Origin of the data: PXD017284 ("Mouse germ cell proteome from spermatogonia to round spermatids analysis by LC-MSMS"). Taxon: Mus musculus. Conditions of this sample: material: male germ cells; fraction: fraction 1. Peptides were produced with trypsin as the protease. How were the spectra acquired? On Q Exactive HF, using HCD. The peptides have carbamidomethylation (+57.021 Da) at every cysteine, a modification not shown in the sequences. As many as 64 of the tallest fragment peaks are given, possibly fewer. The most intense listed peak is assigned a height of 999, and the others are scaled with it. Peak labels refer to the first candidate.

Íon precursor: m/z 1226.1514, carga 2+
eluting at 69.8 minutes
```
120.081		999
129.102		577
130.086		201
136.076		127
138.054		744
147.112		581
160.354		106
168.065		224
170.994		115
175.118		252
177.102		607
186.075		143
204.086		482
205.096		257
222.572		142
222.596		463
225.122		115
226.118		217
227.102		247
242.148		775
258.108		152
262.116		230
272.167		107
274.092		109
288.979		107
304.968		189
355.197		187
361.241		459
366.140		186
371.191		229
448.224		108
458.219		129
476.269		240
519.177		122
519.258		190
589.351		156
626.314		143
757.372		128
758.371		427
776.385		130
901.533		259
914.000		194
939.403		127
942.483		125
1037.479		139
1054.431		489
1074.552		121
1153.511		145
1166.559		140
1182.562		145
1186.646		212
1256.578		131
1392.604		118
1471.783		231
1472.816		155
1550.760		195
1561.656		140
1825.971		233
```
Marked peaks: 147.11 -> y1 +K, 361.24 -> y3 +TL, 476.27 -> y4 +D, 589.35 -> y5 +L, 901.53 -> y8 +ALQ, 1186.65 -> y11 +LGD, 1471.78 -> y14 +GEV, 1825.97 -> y17 +PEK, 242.15 -> b2 +LQ, 371.19 -> b3 +E, 458.22 -> b4 +S, 626.31 -> b6 +PA, 1166.56 -> b11, 1550.76 -> b15, 129.10 -> y1-H2O, 130.09 -> y1-NH3, 225.12 -> b2-NH3, 355.20 -> internal PEK
Top hit: LQESPAPEKGEVLGDALQLDTLK [0.99]
Mods: none
Chemical formula: C107H179N27O38
Monoisotopic mass: 2450.2904 Da
Mass error: -0.9 ppm
Matched intensity: 35%
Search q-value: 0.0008
From protein: Nuclear mitotic apparatus protein 1 (Numa1, E9Q7G0)
Location: 395-417
Species: Mus musculus
Precursor neutral mass: 2450.288 Da
Residues whose order the peaks leave open: L1-Q2, P5-A6, P7-K9, G10-E11, L13-D15, A16-Q18, T21-L22